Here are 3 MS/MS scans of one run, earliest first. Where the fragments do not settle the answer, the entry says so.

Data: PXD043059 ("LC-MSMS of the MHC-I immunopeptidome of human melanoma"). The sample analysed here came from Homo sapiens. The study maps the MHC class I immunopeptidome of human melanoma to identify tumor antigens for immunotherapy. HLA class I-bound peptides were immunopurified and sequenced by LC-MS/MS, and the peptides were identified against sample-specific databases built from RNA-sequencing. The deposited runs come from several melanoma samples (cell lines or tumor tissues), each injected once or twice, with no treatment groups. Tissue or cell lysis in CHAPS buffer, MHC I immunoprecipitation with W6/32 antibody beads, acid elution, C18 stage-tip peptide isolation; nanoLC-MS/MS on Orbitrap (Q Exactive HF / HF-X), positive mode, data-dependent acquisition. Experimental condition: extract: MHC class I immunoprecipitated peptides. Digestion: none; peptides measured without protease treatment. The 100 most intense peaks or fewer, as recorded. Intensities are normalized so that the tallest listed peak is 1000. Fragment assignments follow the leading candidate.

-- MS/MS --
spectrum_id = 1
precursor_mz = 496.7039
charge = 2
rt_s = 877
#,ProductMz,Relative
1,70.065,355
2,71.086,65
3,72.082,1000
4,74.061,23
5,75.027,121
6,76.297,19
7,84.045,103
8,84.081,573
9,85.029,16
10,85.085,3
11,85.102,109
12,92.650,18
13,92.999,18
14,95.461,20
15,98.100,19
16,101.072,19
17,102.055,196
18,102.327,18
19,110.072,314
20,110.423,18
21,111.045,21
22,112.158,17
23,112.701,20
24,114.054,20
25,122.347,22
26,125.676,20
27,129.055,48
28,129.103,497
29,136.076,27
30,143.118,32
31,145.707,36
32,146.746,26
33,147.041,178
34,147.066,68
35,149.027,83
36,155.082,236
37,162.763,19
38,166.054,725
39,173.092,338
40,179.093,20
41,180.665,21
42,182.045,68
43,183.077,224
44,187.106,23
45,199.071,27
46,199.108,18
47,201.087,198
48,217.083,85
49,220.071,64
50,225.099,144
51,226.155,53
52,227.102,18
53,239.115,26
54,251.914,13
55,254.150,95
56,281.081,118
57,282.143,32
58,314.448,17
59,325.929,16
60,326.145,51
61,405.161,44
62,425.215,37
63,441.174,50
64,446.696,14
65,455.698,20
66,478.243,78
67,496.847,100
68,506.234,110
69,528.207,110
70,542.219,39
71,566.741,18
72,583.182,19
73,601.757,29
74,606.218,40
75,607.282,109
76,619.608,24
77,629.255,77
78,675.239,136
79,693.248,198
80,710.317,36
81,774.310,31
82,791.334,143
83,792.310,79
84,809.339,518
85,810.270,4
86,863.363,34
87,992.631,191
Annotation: y1 +M[+15.9949] (166.054) | y2 +D (281.081) | y5 +HTS (606.218) | y6 +S (693.248) | y7 +V (792.310) | y8 +A (863.363) | b2 +EA (201.087) | y2-CH4SO (217.083) | y4-CH4SO (405.161) | y5-CH4SO (542.219) | y6-CH4SO (629.255) | y6-H2O (675.239) | y7-H2O (774.310) | b2-H2O (183.077) | b3-H2O (282.143) | b5-H2O (506.234) | b6-H2O (607.282) | b8-H2O (809.339) | a1 (102.055) | a2 (173.092) | internal SH (225.099) | internal HT (239.115) | internal SHT (326.145) | internal VSHT (425.215) | internal HTSD (441.174) | Imm-V (72.082) | Imm-T (74.061) | Imm-E-H2O (84.045) | Imm-H (110.072)
First choice: EAVSHTSDM[+15.9949], 0.99
PTMs: oxidation on M9; Elemental formula: C38H61N11O18S; Precursor mass error: +1.6 ppm; Measured neutral mass: 991.393 Da

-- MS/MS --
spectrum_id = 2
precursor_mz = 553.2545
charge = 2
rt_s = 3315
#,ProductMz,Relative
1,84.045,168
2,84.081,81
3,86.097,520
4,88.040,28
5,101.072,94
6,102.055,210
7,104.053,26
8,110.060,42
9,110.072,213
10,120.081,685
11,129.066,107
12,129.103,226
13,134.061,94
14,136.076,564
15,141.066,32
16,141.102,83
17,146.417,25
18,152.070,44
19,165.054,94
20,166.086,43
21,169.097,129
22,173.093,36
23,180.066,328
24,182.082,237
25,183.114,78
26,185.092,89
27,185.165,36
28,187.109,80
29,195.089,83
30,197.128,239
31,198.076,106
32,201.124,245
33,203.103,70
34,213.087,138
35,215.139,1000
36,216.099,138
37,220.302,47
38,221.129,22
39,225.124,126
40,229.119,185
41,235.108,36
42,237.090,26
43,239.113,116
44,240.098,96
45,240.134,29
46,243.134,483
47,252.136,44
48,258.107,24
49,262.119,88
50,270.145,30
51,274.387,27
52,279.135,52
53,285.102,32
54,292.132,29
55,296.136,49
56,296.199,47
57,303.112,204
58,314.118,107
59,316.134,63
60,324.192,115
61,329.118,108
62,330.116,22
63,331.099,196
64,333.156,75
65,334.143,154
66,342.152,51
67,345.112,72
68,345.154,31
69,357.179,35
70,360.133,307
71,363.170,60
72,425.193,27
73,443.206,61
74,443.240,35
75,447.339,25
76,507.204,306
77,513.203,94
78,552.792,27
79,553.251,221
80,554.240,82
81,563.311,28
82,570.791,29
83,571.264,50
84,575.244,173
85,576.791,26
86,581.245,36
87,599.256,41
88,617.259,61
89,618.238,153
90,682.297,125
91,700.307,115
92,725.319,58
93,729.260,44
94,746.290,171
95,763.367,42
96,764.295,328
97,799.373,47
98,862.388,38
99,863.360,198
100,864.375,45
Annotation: y2 +HM[+15.9949] (303.112) | y3 +G (360.133) | y4 +F (507.204) | y6 +EQ (764.295) | y7 +V (863.360) | b2 +EL (243.134) | y2-CH4SO (239.113) | y2-H2O (285.102) | y3-CH4SO (296.136) | y4-CH4SO (443.206) | y5-CH4SO (571.264) | y5-NH3 (618.238) | y6-CH4SO (700.307) | y6-H2O (746.290) | y7-CH4SO (799.373) | b2-H2O (225.124) | b3-H2O (324.192) | a1 (102.055) | a2 (215.139) | precursor²⁺ (553.251) | internal GH (195.089) | internal VE-CO (201.124) | internal VE (229.119) | internal EQ-H2O (240.098) | internal EQ (258.107) | internal QFG (333.156) | internal VEQ (357.179) | Imm-E-H2O (84.045) | Imm-L/I (86.097) | Imm-Q (101.072) | Imm-M (104.053) | Imm-H (110.072) | Imm-F (120.081)
First choice: ELVEQFGHM[+15.9949], 0.90
PTMs: oxidation on M9; Elemental formula: C48H72N12O16S; Precursor mass error: +3.1 ppm; Measured neutral mass: 1104.494 Da

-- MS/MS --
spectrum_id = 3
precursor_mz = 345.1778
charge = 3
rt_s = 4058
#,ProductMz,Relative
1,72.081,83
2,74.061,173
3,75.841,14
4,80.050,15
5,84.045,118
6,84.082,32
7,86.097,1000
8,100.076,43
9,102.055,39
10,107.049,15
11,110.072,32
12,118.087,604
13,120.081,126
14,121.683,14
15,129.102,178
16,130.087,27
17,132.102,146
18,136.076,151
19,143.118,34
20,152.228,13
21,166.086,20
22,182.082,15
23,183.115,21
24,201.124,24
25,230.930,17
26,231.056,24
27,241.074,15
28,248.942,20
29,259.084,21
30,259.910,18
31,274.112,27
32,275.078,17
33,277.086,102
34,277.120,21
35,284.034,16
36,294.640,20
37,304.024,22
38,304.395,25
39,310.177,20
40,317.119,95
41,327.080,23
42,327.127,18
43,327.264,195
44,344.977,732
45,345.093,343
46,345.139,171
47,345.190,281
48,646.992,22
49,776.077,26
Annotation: -
First choice: none found
Measured neutral mass: 1032.512 Da